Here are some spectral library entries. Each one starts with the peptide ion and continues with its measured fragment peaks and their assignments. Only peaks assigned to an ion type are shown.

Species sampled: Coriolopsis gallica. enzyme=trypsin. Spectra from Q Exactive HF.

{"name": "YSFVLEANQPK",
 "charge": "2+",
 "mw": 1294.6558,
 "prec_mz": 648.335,
 "ions": {"101.0714": [2, "immonium Q"], "120.0810": [100, "immonium F"], "129.1021": [4, "y1-H2O"], "136.0757": [52, "immonium Y"], "147.1123": [3, "y1"], "185.1641": [4, "internal VL-CO"], "207.1128": [6, "internal SF-CO"], "213.1590": [2, "internal VL"], "215.1379": [2, "internal LE-CO"], "219.1491": [25, "internal FV-CO"], "223.1078": [24, "a2"], "226.1536": [5, "y2-H2O"], "233.0922": [15, "b2-H2O"], "235.1077": [11, "internal SF"], "243.1082": [5, "internal NQ"], "243.1341": [5, "internal LE"], "244.1654": [30, "y2"], "247.1441": [12, "internal FV"], "251.1022": [19, "b2"], "297.1183": [4, "internal EAN-H2O"], "314.1444": [5, "internal ANQ"], "315.1303": [2, "internal EAN"], "316.1643": [2, "internal SFV-H2O"], "334.1758": [9, "internal SFV"], "342.2022": [2, "internal VLE"], "354.2126": [5, "y3-H2O"], "355.1967": [10, "y3-NH3"], "372.2227": [4, "y3"], "380.1601": [42, "b3-H2O"], "398.1711": [14, "b3"], "428.2126": [2, "internal LEAN"], "443.1886": [5, "internal EANQ"], "447.2581": [2, "internal SFVL"], "469.2435": [12, "y4-NH3"], "486.2659": [9, "y4"], "497.2360": [3, "b4"], "540.2748": [4, "y5-NH3"], "557.3042": [26, "y5"], "668.3293": [6, "y6-H2O"], "669.3239": [4, "y6-NH3"], "686.3465": [41, "y6"], "782.4026": [7, "y7-NH3"], "799.4307": [67, "y7"], "898.5020": [24, "y8"], "1045.5684": [11, "y9"], "1132.6022": [7, "y10"]}}
Assignment confidence: 99%